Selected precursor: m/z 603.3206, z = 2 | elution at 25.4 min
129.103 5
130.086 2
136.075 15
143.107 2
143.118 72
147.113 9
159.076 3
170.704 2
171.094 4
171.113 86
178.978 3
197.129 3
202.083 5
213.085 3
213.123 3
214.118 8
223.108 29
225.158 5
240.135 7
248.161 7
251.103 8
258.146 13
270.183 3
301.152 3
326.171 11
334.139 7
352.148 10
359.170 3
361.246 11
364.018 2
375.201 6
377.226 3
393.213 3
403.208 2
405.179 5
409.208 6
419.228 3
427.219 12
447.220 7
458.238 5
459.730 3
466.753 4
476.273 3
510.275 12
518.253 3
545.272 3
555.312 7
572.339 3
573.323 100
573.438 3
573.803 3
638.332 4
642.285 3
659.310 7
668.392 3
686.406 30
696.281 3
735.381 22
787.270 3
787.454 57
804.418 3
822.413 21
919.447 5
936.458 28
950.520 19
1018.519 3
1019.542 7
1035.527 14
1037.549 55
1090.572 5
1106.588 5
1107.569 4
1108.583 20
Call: VAVNSPFNVMK
Certainty: 99%
Modified residues: none
Molecular formula: C54H88N14O15S
Theoretical neutral mass: 1204.6274 Da
Share of listed intensity explained: 35%
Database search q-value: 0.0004
Source protein: 2-oxoglutarate oxidoreductase (CPZ25_019425, A0A4V1GMI4)
Species: Eubacterium maltosivorans
Precursor neutral mass: 1204.627 Da
Residues whose order the peaks leave open: V1-A2, F7-N8, V9-M10
Fragment ions: y_1-H2O at 129.10, y_1-NH3 at 130.09, a_2 at 143.12, y_1 at 147.11, b_2 at 171.11, b_3 at 270.18, VNS internal at 301.15, PFN internal at 359.17, y_3 at 377.23, PFNV internal at 458.24, y_8-H2O^2 at 459.73, y_10-NH3^2 at 545.27, y_5 at 638.33, y_6 at 735.38, y_7-H2O at 804.42, y_7 at 822.41, y_8-NH3 at 919.45, y_8 at 936.46, y_9-NH3 at 1018.52, y_9 at 1035.53

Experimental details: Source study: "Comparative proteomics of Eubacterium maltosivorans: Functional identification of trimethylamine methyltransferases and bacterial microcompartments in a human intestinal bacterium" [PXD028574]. Species of origin: Eubacterium maltosivorans. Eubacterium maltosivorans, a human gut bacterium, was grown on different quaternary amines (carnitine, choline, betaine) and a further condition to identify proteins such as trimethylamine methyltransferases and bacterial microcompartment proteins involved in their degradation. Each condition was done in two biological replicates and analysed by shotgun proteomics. Sample conditions: material: cells; medium: basal medium with 2.5 g/L peptone and 2.5 g/L yeast extract; treatment: betaine; dose: 20 mM; time: late exponential phase. Enzymatic digestion was performed using trypsin. Instrument: Orbitrap Exploris 480; fragmentation: HCD.